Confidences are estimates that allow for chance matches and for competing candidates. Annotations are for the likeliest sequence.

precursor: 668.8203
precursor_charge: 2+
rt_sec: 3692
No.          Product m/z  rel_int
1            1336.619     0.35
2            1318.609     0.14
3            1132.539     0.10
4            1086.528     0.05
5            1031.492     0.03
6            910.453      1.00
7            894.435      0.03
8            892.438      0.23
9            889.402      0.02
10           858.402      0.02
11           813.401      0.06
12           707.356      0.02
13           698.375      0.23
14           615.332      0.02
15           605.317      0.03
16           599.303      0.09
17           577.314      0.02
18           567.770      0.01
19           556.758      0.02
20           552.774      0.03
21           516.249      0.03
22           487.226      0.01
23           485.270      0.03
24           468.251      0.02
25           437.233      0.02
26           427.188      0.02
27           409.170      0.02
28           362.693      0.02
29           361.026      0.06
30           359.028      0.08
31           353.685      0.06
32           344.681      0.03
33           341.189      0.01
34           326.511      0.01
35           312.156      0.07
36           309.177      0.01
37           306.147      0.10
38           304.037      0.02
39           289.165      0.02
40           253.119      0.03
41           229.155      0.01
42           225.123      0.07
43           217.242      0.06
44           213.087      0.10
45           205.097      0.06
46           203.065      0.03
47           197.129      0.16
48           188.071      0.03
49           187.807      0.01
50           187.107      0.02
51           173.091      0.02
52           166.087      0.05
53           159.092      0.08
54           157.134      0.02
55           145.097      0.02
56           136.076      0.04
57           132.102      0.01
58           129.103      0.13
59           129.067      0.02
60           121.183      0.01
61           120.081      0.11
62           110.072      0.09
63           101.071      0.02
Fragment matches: 205.097 is y1, 306.147 is y2, 599.303 is y4, 698.375 is y5, 813.401 is y6, 910.453 is y7, 556.758 is y9^2, 225.123 is b2, 312.156 is b3, 427.188 is b4, 894.435 is b8, 1031.492 is b9, 516.249 is b9^2, 1132.539 is b10, 892.438 is y7-18, 409.170 is b4-18, 197.129 is a2, 203.065 is internal-SD, 213.087 is internal-DP, 605.317 is internal-PDVRH, 101.071 is immonium Q, 110.072 is immonium H, 159.092 is immonium W
Proposed sequence: [Gln->pyro-Glu]-QISDPDVRHTW - 0.99
Modifications: cyclisation to pyroglutamate on the N-terminus | Formula: C59H85N17O19 | Matched intensity: 62% | Bonds covered: 9 of 10 | From protein: Plexin-A3 (PLXNA3, P51805) | Protein positions: 1705-1715

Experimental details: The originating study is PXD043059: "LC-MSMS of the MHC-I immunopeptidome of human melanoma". Organism(s): Homo sapiens. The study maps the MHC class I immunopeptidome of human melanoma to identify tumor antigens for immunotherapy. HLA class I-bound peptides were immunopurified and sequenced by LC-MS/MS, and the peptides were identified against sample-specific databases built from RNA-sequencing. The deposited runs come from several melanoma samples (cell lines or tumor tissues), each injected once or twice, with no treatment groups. Recorded for this sample: extract: MHC class I immunoprecipitated peptides. Peptides analyzed as is, no protease digest. The measurements were made on orbitrap.